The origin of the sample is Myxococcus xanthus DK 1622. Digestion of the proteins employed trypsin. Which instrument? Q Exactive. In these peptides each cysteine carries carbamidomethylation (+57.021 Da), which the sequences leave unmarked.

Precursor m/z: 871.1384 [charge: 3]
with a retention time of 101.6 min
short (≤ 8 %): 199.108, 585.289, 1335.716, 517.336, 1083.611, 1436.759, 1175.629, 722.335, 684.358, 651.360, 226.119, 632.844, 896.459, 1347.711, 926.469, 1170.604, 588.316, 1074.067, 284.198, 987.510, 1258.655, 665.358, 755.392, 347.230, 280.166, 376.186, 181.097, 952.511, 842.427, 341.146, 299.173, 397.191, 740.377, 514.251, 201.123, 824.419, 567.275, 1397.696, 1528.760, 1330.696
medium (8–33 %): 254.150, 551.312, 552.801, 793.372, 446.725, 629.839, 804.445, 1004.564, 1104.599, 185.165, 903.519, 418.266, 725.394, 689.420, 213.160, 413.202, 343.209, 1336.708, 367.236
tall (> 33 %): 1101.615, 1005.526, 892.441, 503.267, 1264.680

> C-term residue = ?
Lysine, K.

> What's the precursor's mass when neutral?
Neutral mass: 2610.393 Da; formula: (m/z − 1.00728) × 3.

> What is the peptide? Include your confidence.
{"KYDTDVAVIVATAYPTVDTAVASLK": "near certain"}

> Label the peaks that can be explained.
347.230 -> y3 | 418.266 -> y4 | 517.336 -> y5 | 689.420 -> y7 | 804.445 -> y8 | 903.519 -> y9 | 1004.564 -> y10 | 1101.615 -> y11 | 551.312 -> y11++ | 1264.680 -> y12 | 632.844 -> y12++ | 1335.716 -> y13 | 1436.759 -> y14 | 722.335 -> b6 | 793.372 -> b7 | 397.191 -> b7++ | 892.441 -> b8 | 446.725 -> b8++ | 1005.526 -> b9 | 503.267 -> b9++ | 1104.599 -> b10 | 552.801 -> b10++ | 1175.629 -> b11 | 588.316 -> b11++ | 1347.711 -> b13 | 201.123 -> y4-NH3++ | 1083.611 -> y11-H2O | 987.510 -> b9-H2O | 629.839 -> b12-H2O++ | 1330.696 -> b13-NH3 | 665.358 -> b13-H2O++ | 181.097 -> int. PT-H2O | 185.165 -> int. VI-CO | 199.108 -> int. PT | 213.160 -> int. VI | 284.198 -> int. AVI | 413.202 -> int. PTVD | 514.251 -> int. PTVDT | 585.289 -> int. PTVDTA | 1336.708 -> y13 iso1

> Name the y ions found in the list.
y3, y4, y5, y7, y8, y9, y10, y11, y12, y13 and y14.

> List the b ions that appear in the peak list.
b6, b7, b8, b9, b10, b11 and b13.

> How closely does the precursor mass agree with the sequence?
Calculated m/z: 871.1337; error: +5.4 ppm.

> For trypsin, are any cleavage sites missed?
Number missed: 1, directly after K1.